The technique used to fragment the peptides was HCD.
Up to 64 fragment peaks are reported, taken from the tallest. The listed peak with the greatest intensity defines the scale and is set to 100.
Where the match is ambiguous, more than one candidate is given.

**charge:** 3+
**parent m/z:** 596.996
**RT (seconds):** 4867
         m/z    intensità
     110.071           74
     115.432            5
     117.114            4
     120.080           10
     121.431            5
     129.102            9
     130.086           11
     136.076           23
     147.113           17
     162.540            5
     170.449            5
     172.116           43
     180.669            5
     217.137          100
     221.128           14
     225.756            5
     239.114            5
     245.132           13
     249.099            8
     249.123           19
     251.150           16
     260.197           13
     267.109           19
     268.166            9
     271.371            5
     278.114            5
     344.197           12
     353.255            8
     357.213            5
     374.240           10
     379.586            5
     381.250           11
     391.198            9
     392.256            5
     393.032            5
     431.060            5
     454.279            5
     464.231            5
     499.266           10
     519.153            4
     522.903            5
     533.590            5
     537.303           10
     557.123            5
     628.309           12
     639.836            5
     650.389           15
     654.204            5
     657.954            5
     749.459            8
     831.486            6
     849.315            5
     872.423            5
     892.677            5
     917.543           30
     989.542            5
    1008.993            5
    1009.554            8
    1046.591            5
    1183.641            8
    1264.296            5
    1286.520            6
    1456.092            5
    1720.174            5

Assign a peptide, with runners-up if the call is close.
MLTFLHEPAVLYNLK
Reliability: very high

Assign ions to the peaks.
147.11  y1
260.20  y2
374.24  y3
537.30  y4
650.39  y5
749.46  y6
917.54  y8
1046.59  y9
1183.64  y10
245.13  b2
872.42  b7
129.10  y1-H2O
130.09  y1-NH3
357.21  y3-NH3
217.14  a2
221.13  int(TF-CO)
239.11  int(HE-CO)
249.10  int(HE-H2O)
249.12  int(TF)
251.15  int(LH)
267.11  int(HE)
268.17  int(PAV)
278.11  int(YN)
381.25  int(PAVL)
391.20  int(LYN)
499.27  int(TFLH)
110.07  immonium H
120.08  immonium F
136.08  immonium Y

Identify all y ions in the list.
y1, y2, y3, y4, y5, y6, y8, y9 and y10.

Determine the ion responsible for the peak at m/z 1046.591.
The signal at m/z 1046.591 is annotated y9: the last 9 residues (EPAVLYNLK), charge 1+.